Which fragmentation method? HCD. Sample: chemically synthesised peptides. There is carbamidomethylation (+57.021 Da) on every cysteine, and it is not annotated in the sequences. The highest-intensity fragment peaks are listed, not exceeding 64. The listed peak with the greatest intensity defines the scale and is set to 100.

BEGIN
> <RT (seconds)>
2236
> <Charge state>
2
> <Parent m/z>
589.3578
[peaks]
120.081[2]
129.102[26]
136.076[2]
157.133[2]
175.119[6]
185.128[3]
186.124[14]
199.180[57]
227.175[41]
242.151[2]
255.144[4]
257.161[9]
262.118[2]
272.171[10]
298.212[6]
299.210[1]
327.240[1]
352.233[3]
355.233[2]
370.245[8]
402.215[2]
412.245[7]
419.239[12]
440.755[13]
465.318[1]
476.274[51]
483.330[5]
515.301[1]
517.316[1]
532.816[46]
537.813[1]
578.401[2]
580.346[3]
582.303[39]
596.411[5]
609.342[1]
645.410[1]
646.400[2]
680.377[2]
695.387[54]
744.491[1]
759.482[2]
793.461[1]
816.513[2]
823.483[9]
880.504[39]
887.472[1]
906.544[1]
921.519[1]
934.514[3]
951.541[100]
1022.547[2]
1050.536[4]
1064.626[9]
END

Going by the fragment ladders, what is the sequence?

The neutral mass is 1176.701 Da for the 2+ precursor at m/z 589.3578.

Starting from water plus a proton (19.018), the y series reads from the C-terminus:
y1 175.119: +156.101 = R
y2 272.171: +97.052 = P
y3 419.239: +147.068 = F
y4 582.303: +163.064 = Y
y5 695.387: +113.084 = L/I
y6 823.483: +128.096 = K
y7 880.504: +57.021 = G
y8 951.541: +71.037 = A
y9 1064.626: +113.085 = L/I
From the last y ion to the whole peptide (MH+): 113.08 = L/I

For the b series, read from the N-terminus and start from a proton (1.007):
b2 227.175: +226.168 = possibly L/I + L/I
b3 298.212: +71.037 = A
b4 355.233: +57.021 = G
b5 483.330: +128.097 = K
b6 596.411: +113.081 = L/I
b7 759.482: +163.071 = Y
b8 906.544: +147.062 = F
From the last b ion up to MH+ less water: 253.15 = a gap (could be P + R, in either order)

ILAGKLYFPR is the matched peptide, and its calculated mass is 1176.702 Da. These steps cannot tell L from I.

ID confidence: almost certain
Peaks accounted for: 120.081 = imm(F); 136.076 = imm(Y); 157.133 = internal-LA-CO; 175.119 = y1; 185.128 = internal-LA; 186.124 = internal-GK; 199.180 = a2; 227.175 = b2; 242.151 = internal-LAG; 255.144 = y2-NH3; 257.161 = internal-AGK; 272.171 = y2; 298.212 = b3; 299.210 = internal-GKL; 327.240 = a4; 355.233 = b4; 370.245 = internal-LAGK; 402.215 = y3-NH3; 412.245 = y6 2+; 419.239 = y3; 440.755 = y7 2+; 465.318 = b5-H2O; 476.274 = y8 2+; 483.330 = b5; 532.816 = y9 2+; 578.401 = b6-H2O; 582.303 = y4; 596.411 = b6; 695.387 = y5; 759.482 = b7; 823.483 = y6; 880.504 = y7; 906.544 = b8; 934.514 = y8-NH3; 951.541 = y8; 1064.626 = y9